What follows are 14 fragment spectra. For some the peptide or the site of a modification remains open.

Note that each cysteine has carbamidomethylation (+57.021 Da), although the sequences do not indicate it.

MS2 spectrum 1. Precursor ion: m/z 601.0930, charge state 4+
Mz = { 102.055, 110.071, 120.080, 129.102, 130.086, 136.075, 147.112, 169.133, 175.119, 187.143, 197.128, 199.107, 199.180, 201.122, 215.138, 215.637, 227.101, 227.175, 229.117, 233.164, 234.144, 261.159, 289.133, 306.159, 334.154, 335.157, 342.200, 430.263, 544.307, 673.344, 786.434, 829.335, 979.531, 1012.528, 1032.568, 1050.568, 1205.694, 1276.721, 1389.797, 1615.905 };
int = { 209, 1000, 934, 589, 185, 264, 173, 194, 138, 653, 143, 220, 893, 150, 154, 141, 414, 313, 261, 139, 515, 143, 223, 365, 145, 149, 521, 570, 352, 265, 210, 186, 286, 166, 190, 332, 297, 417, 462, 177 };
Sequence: unknown

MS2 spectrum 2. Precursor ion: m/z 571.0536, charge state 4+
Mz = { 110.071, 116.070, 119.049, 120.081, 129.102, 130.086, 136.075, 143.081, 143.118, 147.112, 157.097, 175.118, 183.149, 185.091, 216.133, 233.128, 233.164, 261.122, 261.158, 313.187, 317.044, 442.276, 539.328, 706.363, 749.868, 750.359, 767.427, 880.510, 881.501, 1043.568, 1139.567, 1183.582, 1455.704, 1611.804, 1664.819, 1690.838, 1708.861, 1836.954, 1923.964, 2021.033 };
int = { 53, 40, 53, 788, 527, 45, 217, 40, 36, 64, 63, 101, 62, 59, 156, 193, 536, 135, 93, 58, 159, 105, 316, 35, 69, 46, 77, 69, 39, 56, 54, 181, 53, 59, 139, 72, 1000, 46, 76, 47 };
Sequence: FIPSKPLSVEPFTNYPPLGR + a sodium ion in place of a proton (+21.982 Da) (site open), very likely, 90%
Marked peaks:
120.081: immonium F
136.075: immonium Y
157.097: int. PS-CO
175.118: y1
185.091: int. PS
216.133: int. SK
233.128: int. YP-CO
233.164: a2
261.122: int. YP
261.158: b2
313.187: int. PSK
442.276: y4
539.328: y5
749.868: y13 2+
1611.804: y14
1690.838: y15-H2O
1708.861: y15
1836.954: y16
2021.033: y18

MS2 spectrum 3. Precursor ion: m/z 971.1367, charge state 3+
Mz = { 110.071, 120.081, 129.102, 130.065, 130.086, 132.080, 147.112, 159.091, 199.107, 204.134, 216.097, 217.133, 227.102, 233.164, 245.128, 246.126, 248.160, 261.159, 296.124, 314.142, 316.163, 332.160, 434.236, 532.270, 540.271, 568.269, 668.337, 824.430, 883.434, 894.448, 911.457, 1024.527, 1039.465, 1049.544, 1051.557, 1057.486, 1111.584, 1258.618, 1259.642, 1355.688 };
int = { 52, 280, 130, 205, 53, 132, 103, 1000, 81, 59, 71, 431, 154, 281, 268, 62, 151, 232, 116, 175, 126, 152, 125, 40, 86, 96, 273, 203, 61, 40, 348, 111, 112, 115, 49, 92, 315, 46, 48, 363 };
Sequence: LSSE[+14.0157]HPFASSPESWPFSLSGVSFWTK, long shot, 35%
Marked peaks:
110.071: immonium H
120.081: immonium F
129.102: y1-H2O
130.086: y1-NH3
147.112: y1
159.091: immonium W
199.107: int. PE-CO
217.133: int. PF-CO
227.102: int. PE
245.128: int. PF
248.160: y2
316.163: int. PFA
332.160: int. PFS
434.236: y3
532.270: int. PFSLS
540.271: a5
568.269: b5
668.337: y5
824.430: y7
883.434: b8
894.448: y8-NH3
911.457: y8
1024.527: y9
1039.465: b10-H2O
1057.486: b10
1111.584: y10
1258.618: y11
1355.688: y12

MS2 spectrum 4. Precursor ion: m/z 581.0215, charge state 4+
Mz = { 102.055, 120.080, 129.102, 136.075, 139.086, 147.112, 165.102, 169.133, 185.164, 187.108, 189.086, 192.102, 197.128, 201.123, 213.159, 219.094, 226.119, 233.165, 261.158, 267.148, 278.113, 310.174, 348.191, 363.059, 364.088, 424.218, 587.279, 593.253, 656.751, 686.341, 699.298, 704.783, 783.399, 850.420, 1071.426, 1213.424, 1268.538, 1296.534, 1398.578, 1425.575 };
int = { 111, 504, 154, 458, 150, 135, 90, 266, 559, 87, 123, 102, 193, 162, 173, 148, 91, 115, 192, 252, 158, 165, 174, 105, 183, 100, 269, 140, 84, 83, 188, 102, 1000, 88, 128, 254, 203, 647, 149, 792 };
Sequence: LVYTPEDGSAPQEIPVYNYK with a calcium ion in place of two protons (+37.947 Da); the site is not settled, very likely, 90%
Marked peaks:
102.055: immonium E
129.102: y1-H2O
136.075: immonium Y
147.112: y1
169.133: int. PV-CO
185.164: a2
197.128: int. PV
213.159: b2
226.119: int. PQ
278.113: int. YN
310.174: y2
424.218: y3
587.279: y4
686.341: y5
783.399: y6
1071.426: b10
1268.538: a12
1296.534: b12
1425.575: b13

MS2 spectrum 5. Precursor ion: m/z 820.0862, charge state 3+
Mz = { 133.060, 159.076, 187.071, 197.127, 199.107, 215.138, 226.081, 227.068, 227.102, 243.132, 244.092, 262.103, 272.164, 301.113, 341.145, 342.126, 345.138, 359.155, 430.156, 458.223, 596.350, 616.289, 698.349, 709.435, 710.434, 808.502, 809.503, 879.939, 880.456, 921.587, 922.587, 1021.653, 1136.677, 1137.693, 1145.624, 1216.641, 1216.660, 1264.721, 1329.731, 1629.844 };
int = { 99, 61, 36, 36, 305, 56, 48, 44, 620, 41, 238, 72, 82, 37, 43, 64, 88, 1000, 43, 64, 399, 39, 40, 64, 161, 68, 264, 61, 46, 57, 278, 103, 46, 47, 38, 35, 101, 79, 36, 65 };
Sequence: no peptide assigned

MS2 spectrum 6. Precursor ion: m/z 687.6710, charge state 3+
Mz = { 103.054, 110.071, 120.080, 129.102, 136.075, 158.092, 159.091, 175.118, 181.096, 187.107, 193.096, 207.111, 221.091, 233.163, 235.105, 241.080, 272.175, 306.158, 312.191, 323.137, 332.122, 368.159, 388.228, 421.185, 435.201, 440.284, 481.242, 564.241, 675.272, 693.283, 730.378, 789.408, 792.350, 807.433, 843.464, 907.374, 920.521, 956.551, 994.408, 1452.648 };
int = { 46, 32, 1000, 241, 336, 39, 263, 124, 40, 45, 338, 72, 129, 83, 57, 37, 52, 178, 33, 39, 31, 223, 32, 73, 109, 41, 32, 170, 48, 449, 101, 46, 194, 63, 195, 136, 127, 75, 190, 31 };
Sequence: unidentified

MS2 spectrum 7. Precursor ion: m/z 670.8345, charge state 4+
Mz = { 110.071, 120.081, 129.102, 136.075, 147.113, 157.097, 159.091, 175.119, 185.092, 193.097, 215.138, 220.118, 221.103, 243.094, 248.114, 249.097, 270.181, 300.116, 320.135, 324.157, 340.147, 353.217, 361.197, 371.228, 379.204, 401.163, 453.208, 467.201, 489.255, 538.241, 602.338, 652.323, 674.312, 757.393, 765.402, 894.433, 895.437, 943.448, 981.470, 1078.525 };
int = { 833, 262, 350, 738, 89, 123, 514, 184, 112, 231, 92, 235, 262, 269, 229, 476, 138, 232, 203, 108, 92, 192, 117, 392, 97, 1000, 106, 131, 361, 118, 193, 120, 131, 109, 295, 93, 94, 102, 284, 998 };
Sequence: QHAFAHIDSHLDKTPSEYIQWR picked at isotope +1, very likely, 90%
Marked peaks:
110.071: immonium H
120.081: immonium F
136.075: immonium Y
157.097: int. PS-CO
159.091: immonium W
175.119: y1
185.092: int. PS
248.114: b2-H2O
249.097: b2-NH3
320.135: b3-NH3
361.197: y2
453.208: int. HIDS
467.201: b4-NH3
489.255: y3
538.241: b5-NH3
602.338: y4
674.312: b6-H2O
765.402: y5
894.433: y6
895.437: y6 isotope
981.470: y7
1078.525: y8

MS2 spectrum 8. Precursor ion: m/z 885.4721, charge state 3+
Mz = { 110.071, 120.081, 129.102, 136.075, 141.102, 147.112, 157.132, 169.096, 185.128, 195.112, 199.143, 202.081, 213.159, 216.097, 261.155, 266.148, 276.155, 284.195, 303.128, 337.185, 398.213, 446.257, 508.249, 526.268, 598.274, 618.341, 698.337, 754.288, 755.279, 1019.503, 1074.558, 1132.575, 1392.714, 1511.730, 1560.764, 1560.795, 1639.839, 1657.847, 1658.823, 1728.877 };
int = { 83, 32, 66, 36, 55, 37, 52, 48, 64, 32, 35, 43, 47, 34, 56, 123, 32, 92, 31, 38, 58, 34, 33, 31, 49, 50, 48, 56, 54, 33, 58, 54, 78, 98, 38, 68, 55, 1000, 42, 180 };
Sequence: NTVDELFAIGRVSKQVFNEFVNK, long shot, 35%
Marked peaks:
120.081: immonium F
129.102: y1-H2O
147.112: y1
216.097: b2
261.155: y2
1074.558: b19 2+

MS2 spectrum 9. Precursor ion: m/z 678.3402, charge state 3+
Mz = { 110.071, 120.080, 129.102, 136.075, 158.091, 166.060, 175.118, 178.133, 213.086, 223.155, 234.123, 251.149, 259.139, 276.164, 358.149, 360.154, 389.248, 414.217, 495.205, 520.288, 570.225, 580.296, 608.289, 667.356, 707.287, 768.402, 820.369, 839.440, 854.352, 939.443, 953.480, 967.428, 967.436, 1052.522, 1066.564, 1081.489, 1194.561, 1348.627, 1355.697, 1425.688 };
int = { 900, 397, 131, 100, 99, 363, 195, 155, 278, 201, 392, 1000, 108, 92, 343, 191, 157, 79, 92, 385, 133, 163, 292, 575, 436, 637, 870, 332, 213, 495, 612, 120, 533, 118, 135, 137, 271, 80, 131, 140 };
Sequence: unassigned

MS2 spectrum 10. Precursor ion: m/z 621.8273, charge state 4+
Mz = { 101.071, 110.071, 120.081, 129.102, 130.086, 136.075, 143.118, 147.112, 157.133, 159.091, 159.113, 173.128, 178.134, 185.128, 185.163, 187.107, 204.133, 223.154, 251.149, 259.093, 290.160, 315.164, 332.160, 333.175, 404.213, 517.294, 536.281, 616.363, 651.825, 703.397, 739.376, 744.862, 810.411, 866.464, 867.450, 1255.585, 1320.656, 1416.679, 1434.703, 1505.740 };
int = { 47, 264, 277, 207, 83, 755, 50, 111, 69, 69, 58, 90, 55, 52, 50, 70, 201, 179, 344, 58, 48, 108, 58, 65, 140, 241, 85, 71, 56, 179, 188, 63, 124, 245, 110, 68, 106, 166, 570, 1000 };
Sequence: HLGLQENADRISAAVYEVIAEGK picked at isotope +1, likely, 70%; else HLGLQEN[+0.9840]ADRISAAVYEVIAEGK, long shot, 15%
Marked peaks (best match):
101.071: immonium Q
110.071: immonium H
129.102: y1-H2O
130.086: y1-NH3
136.075: immonium Y
147.112: y1
187.107: y2-NH3
204.133: y2
223.154: a2
251.149: b2
290.160: b3-H2O
315.164: y3-H2O
333.175: y3
404.213: y4
517.294: y5
616.363: y6

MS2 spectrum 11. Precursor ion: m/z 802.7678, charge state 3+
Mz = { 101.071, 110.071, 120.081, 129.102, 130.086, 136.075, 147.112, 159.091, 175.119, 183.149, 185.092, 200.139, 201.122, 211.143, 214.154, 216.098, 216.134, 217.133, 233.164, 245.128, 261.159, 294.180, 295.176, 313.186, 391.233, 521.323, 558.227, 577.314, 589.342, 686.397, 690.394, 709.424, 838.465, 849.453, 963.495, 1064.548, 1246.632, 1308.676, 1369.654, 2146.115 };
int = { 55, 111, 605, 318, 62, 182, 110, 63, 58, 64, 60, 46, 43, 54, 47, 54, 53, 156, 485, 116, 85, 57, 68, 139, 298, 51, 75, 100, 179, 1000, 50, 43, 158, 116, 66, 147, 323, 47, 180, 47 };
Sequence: FIPSKPLSVEPFTNYPPLGRF, very likely, 90%
Marked peaks:
120.081: immonium F
136.075: immonium Y
183.149: int. IP-CO
185.092: int. PS
201.122: int. LS
211.143: int. IP
216.098: int. TN
216.134: int. SK
217.133: int. PF-CO
233.164: a2
245.128: int. PF
261.159: b2
295.176: y5 2+
313.186: int. PSK
589.342: y5
686.397: y6
849.453: y7
963.495: y8
1064.548: y9
1308.676: y11
2146.115: y19

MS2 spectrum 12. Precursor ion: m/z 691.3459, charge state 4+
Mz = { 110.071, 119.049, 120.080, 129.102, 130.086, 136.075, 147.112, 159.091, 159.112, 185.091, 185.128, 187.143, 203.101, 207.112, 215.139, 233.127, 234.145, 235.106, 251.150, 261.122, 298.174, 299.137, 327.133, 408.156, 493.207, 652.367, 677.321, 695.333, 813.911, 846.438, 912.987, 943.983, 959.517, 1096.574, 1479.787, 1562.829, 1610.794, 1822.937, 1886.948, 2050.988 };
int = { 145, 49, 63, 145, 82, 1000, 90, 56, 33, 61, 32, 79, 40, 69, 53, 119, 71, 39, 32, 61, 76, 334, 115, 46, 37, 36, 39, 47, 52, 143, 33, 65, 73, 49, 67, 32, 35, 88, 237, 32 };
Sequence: YFASMAYPYMNGRLHLGHGFTLSK picked at isotope +1, likely, 80%; else YFASMAYPYMN[+0.9840]GRLHLGHGFTLSK, long shot, 10%
Marked peaks (best match):
110.071: immonium H
120.080: immonium F
129.102: y1-H2O
130.086: y1-NH3
136.075: immonium Y
147.112: y1
187.143: int. TL-CO
207.112: int. AY-CO
215.139: int. TL
233.127: int. YP-CO
234.145: y2
235.106: int. AY
251.150: int. LH
261.122: int. YP
298.174: y5 2+
652.367: y6
846.438: y8
959.517: y9
1096.574: y10

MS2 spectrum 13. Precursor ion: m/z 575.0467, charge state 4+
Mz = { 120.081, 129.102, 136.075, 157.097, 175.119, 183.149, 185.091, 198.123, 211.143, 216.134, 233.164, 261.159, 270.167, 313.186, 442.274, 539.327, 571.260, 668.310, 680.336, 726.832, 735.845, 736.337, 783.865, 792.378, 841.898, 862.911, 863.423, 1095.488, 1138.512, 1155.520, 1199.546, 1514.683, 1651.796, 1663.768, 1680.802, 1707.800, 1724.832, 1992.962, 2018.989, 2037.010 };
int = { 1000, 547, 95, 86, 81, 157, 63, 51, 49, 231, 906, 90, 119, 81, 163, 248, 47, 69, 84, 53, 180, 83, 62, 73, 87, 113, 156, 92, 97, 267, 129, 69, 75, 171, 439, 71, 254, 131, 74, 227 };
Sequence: FIPSKPLSVEPFTNYPPLGR + a calcium ion in place of two protons (+37.947 Da) (site open), toss-up, 40%
Marked peaks:
120.081: immonium F
136.075: immonium Y
157.097: int. PS-CO
175.119: y1
183.149: int. IP-CO
185.091: int. PS
198.123: int. SK-H2O
211.143: int. IP
216.134: int. SK
233.164: a2
261.159: b2
270.167: y5 2+
313.186: int. PSK
442.274: y4
539.327: y5
862.911: y15 2+
1514.683: y13
1707.800: y15-NH3
1724.832: y15
2018.989: y18-H2O
2037.010: y18

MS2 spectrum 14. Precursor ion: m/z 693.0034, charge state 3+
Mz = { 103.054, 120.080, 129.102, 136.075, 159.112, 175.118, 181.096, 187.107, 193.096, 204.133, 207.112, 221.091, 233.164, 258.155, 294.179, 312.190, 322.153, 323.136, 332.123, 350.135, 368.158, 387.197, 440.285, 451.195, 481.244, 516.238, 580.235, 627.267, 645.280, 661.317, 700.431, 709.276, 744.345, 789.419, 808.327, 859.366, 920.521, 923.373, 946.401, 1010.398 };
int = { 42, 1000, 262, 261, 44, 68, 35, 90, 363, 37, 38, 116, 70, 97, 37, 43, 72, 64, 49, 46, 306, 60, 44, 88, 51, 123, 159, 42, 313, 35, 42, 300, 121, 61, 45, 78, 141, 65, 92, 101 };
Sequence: unassigned

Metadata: Source organism: Saccharomycopsis capsularis. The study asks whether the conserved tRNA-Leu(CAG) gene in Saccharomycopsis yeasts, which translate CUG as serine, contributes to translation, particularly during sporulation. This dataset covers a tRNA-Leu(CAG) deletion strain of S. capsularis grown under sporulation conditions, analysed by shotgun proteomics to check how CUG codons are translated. Cells scraped from YM agar after 24 days; Preomics iST lysis, LysC/trypsin digestion, optional iST fractionation; C18 nanoLC (60 or 180 min gradient) on Q Exactive, data-dependent top-12 HCD. Peptides were produced with trypsin as the protease. Spectra from Q Exactive. Where isotope peaks gave a fragment's charge, it was converted to its singly charged m/z.